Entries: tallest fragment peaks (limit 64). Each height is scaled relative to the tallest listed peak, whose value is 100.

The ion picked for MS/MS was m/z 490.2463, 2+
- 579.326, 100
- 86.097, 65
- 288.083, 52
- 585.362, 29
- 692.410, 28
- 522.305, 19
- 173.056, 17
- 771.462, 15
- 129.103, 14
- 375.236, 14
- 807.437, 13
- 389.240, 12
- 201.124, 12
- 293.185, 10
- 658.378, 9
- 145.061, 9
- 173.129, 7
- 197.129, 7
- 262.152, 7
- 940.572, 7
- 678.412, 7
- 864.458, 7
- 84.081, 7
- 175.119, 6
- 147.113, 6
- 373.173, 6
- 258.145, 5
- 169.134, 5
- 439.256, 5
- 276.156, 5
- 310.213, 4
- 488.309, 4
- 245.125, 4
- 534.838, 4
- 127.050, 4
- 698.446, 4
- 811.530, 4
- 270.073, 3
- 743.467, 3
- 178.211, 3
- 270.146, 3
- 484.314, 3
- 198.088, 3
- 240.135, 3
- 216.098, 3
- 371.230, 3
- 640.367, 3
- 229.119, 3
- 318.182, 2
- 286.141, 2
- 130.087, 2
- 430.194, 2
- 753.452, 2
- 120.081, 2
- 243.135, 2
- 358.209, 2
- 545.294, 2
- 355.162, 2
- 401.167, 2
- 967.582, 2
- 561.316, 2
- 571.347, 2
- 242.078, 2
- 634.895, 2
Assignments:
175.119,y1+ +R
262.152,y2+ +S
375.236,y3+ +L
522.305,y4+ +F
579.326,y5+ +G
692.410,y6+ +L
807.437,y7+ +D
864.458,y8+ +G
173.056,b2+ +N(+0.98)G
288.083,b3+ +D
401.167,b4+ +L
245.125,y2-NH3+
358.209,y3-NH3+
561.316,y5-H2O+
270.073,b3-H2O+
145.061,a2+
373.173,a4+
173.129,internal LS-CO
201.124,internal LS
229.119,internal DL
286.141,internal GDL
318.182,internal LGF
86.097,immonium L/I
120.081,immonium F
Assignment: N(+0.98)GDLGFLSR, near certain, 99%
Mods: deamidation on N1
Elemental formula: C42H66N12O15
Theoretical neutral mass: 978.4771 Da
Error: +1.0 ppm
Explained intensity: 64%
Bond coverage: 8 of 8
Order not fixed by the main ion series: none

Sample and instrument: organism=Borreliella burgdorferi. Sample details: run type: fraction series; strain: B31-5A4; extract: total proteome, high pH reversed-phase fractionation; fraction: fraction 12.